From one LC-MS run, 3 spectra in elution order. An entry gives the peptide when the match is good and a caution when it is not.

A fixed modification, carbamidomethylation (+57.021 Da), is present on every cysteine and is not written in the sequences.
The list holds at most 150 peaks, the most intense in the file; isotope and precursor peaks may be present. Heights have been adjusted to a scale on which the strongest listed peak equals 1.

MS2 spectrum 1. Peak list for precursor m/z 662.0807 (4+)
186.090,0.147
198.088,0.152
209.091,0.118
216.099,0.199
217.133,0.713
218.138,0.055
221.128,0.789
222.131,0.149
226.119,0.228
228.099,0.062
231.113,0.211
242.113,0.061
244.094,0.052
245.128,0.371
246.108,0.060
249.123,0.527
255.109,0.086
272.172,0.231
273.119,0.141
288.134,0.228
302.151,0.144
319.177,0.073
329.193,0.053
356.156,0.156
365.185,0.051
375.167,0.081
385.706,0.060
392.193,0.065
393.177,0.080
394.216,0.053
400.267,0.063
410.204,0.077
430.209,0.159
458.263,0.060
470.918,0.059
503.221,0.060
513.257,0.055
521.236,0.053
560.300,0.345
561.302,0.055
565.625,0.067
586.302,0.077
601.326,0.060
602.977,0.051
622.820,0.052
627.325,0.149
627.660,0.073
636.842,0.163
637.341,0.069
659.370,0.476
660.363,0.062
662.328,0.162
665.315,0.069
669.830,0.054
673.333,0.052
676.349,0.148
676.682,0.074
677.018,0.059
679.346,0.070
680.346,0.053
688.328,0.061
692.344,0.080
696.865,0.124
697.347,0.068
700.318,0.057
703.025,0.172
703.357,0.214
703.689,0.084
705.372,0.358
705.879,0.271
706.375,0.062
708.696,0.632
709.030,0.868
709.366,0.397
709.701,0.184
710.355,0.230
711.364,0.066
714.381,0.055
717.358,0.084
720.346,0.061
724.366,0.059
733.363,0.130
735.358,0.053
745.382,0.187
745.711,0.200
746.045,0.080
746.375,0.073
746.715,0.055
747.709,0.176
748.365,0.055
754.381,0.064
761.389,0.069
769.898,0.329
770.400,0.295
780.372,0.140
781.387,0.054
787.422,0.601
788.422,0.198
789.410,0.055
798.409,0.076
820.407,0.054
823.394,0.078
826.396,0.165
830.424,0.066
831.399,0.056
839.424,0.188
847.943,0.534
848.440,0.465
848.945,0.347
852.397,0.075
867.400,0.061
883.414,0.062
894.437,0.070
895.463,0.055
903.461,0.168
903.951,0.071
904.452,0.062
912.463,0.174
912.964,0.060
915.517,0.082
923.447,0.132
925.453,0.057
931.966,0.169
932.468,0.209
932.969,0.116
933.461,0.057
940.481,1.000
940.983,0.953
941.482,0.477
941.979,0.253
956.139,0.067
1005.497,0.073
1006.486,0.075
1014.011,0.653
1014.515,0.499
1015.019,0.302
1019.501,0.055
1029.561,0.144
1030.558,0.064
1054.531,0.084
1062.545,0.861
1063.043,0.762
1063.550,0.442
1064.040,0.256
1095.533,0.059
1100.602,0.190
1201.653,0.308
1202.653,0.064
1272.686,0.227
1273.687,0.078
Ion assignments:
y2 272.172
y3 400.267
y4 560.300
y5 659.370
y6 787.422
y6++ 394.216
y7 915.517
y7++ 458.263
y8 1029.561
y9 1100.602
y10 1201.653
y10++ 601.326
y11 1272.686
y11++ 636.842
y12++ 705.372
y13++ 769.898
y15++ 847.943
y15+++ 565.625
y17++ 940.481
y17+++ 627.325
y18++ 1014.011
y18+++ 676.349
y19++ 1062.545
y19+++ 708.696
b2 249.123
b4 393.177
b5 521.236
y6-NH3++ 385.706
y12-NH3++ 696.865
y13-NH3++ 761.389
y15-NH3++ 839.424
y16-NH3++ 903.461
y17-NH3++ 931.966
y18-NH3++ 1005.497
b2-H2O 231.113
b3-H2O 288.134
b4-H2O 375.167
b5-H2O 503.221
a2 221.128
a4 365.185
internal-SQ-H2O 198.088
internal-SQ 216.099
internal-PF-CO 217.133
internal-QP 226.119
internal-TGS-H2O 228.099
internal-PF 245.128
internal-TGS 246.108
internal-GSQ-H2O 255.109
internal-GSQ 273.119
internal-PFG 302.151
internal-QPFG 430.209
internal-PFGQGV 586.302
internal-PF-CO isotope 218.138
a2 isotope 222.131
y4 isotope 561.302
y17+++ isotope 627.660
y11++ isotope 637.341
y18+++ isotope 676.682
y18+++ 2nd isotope 677.018
y12++ isotope 705.879
y12++ 2nd isotope 706.375
y19+++ isotope 709.030
y19+++ 2nd isotope 709.366
y19+++ 3rd isotope 709.701
y13++ isotope 770.400
y6 isotope 788.422
y15++ isotope 848.440
y15++ 2nd isotope 848.945
y17-NH3++ isotope 932.468
y17-NH3++ 2nd isotope 932.969
y17++ isotope 940.983
y17++ 2nd isotope 941.482
y17++ 3rd isotope 941.979
y18++ isotope 1014.515
y18++ 2nd isotope 1015.019
y8 isotope 1030.558
y19++ isotope 1063.043
y19++ 2nd isotope 1063.550
y10 isotope 1202.653
y11 isotope 1273.687
Proposed sequence: FTGSQPFGQGVEHATANKQVCKPR via the M+1 peak (90%)
Elemental formula: C114H178N36O35S

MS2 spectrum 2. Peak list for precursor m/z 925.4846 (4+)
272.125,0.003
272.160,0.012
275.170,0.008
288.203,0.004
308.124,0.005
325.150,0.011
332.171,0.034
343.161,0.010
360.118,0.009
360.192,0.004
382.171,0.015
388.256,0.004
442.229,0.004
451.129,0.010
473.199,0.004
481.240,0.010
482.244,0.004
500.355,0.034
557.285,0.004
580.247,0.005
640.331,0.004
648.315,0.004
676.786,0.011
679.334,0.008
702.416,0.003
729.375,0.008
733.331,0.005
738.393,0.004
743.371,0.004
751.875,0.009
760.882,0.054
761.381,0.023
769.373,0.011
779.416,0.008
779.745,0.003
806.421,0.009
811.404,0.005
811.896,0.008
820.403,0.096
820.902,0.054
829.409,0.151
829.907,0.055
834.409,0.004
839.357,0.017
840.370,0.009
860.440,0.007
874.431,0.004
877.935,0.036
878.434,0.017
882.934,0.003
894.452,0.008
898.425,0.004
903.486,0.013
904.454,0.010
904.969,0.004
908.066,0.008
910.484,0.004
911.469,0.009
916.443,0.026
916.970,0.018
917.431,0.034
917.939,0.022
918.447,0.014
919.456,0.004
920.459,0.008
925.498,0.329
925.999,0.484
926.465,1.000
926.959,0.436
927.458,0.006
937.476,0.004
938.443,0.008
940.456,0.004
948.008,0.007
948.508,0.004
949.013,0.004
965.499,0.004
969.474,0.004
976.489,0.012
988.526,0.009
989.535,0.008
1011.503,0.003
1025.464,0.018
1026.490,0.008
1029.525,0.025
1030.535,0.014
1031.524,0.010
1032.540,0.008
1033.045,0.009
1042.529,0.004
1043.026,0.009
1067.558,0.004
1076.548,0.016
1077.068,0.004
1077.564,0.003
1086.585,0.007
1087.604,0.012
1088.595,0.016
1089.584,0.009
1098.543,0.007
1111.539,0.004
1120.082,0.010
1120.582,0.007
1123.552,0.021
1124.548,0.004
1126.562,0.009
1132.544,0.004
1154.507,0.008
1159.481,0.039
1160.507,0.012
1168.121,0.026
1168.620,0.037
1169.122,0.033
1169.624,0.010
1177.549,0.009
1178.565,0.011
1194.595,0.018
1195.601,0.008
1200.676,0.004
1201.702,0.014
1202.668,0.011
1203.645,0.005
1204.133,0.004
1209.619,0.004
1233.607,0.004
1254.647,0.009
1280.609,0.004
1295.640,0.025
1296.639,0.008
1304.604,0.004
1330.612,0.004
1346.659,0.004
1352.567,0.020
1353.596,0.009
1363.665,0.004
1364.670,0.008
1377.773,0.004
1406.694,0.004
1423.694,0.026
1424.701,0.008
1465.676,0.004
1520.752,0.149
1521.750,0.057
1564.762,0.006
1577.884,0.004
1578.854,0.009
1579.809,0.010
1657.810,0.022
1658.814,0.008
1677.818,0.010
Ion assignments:
y3 275.170
y4 388.256
y13 1377.773
y15 1577.884
y23++ 1168.121
y24++ 1203.645
b6 640.331
b7 769.373
b8 916.443
b9 1029.525
b12 1364.670
y19-NH3++ 988.526
y21-NH3++ 1067.558
b8-H2O 898.425
b9-H2O 1011.503
b12-H2O 1346.659
b17-H2O++ 894.452
b9 isotope 1030.535
y23++ isotope 1168.620
y23++ 2nd isotope 1169.122
y23++ 3rd isotope 1169.624
Proposed sequence: GPEKDIEFIYTAPSSAVCGVSLDVGGKKEYLIAGK (60%); alternatively something else (40%)

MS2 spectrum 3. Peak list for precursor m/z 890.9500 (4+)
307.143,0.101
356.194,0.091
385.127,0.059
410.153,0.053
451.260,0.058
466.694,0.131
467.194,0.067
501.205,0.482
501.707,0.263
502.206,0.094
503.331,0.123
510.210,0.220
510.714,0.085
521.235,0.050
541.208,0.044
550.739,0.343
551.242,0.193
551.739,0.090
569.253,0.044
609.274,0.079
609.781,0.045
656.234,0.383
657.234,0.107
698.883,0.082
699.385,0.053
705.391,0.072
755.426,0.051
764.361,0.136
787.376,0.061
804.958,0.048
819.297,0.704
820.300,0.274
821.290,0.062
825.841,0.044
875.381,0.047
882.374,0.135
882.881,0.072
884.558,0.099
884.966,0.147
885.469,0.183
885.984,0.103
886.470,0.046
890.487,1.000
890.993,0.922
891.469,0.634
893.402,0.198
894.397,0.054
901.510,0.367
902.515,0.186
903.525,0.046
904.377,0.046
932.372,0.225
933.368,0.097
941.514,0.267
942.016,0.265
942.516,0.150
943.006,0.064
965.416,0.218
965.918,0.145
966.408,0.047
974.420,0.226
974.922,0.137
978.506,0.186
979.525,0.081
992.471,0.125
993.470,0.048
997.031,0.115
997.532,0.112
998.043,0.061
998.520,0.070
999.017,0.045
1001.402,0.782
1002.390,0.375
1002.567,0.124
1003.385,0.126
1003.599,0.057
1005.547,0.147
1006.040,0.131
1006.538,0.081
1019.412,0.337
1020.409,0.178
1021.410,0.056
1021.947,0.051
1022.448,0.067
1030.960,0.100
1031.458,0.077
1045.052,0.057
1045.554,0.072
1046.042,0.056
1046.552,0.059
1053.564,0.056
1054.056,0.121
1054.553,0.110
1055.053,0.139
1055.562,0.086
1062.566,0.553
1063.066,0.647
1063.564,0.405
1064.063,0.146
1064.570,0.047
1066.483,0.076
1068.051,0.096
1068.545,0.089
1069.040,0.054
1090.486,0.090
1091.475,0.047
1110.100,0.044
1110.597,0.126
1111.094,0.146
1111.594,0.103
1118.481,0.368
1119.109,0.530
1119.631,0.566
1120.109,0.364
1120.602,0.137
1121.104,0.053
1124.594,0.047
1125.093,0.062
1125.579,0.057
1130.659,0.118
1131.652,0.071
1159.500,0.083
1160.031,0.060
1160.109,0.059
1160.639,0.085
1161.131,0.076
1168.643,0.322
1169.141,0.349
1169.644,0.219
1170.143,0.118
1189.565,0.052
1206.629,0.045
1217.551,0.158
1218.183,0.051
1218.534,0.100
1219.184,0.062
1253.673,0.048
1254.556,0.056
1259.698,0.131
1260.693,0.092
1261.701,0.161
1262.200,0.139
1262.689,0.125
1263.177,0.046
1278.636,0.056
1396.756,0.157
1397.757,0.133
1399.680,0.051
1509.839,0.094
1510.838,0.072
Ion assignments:
y4 503.331
y6 705.391
y8 901.510
y8++ 451.260
y9 1002.567
y10 1130.659
y11 1259.698
y12 1396.756
y12++ 698.883
y13 1509.839
y13++ 755.426
y14++ 804.958
y15++ 884.966
y16++ 941.514
y17++ 1005.547
y18++ 1062.566
y19++ 1119.109
y20++ 1168.643
y21++ 1218.183
y22++ 1261.701
y17-NH3++ 997.031
y18-H2O++ 1053.564
y18-NH3++ 1054.056
y19-H2O++ 1110.100
y19-NH3++ 1110.597
internal-LNQ 356.194
y12++ isotope 699.385
y15++ isotope 885.469
y8 isotope 902.515
y8 2nd isotope 903.525
y16++ isotope 942.016
y16++ 2nd isotope 942.516
y17-NH3++ isotope 997.532
y17++ isotope 1006.040
y17++ 2nd isotope 1006.538
y18-NH3++ isotope 1054.553
y18-NH3++ 2nd isotope 1055.053
y18-NH3++ 3rd isotope 1055.562
y18++ isotope 1063.066
y18++ 2nd isotope 1063.564
y18++ 3rd isotope 1064.063
y19-NH3++ isotope 1111.094
y19-NH3++ 2nd isotope 1111.594
y20++ isotope 1169.141
y20++ 2nd isotope 1169.644
y20++ 3rd isotope 1170.143
y11 isotope 1260.693
y22++ isotope 1262.200
y12 isotope 1397.757
y13 isotope 1510.838
Proposed sequence: [Carbamyl]-M[Oxidation]PCAEDYLSVVLNQLCVLHEKTPVSDRVTK (90%)
Elemental formula: C152H250N42O50S3

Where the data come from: Sample organism: Homo sapiens. The sample: strain: primary adipose-derived stem cells; medium: StemPro E8 serum- and albumin-free medium; time: 24 h preconditioning; method: nanoUPLC C18 reversed phase, Q Exactive Plus, positive mode, label-free. The digesting enzyme was trypsin. Frag. method: HCD.